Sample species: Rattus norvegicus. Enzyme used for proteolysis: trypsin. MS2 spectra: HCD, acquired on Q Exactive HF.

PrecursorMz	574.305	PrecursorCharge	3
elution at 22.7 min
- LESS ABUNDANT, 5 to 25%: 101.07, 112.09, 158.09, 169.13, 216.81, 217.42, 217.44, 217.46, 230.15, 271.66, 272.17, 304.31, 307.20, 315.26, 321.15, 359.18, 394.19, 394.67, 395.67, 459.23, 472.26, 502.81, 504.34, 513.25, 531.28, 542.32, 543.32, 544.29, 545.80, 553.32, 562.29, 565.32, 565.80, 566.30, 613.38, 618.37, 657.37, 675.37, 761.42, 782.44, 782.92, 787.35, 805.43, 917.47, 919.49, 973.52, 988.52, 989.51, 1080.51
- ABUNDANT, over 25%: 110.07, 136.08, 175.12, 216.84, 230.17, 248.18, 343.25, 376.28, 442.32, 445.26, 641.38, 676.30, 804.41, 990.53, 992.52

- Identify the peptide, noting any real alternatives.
  [+229.1629]-SQPVYIQYSNHR (secure, 99%)

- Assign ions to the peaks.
  m/z 175.12: y1
m/z 513.25: y4
m/z 676.30: y5
m/z 917.47: y7
m/z 459.23: y7²⁺
m/z 1080.51: y8
m/z 445.26: b2
m/z 542.32: b3
m/z 641.38: b4
m/z 158.09: y1-NH3
m/z 787.35: y6-NH3
m/z 613.38: a4
m/z 101.07: immonium Q
m/z 110.07: immonium H
m/z 112.09: immonium R-NH3
m/z 136.08: immonium Y
m/z 230.17: cleaved tag

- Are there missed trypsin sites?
  None present.

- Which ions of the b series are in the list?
  b2, b3 and b4.

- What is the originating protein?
  Polypyrimidine tract-binding protein 3 (Ptbp3, Q9Z118), residues 94 to 105; number of other genes with the same peptide: 1.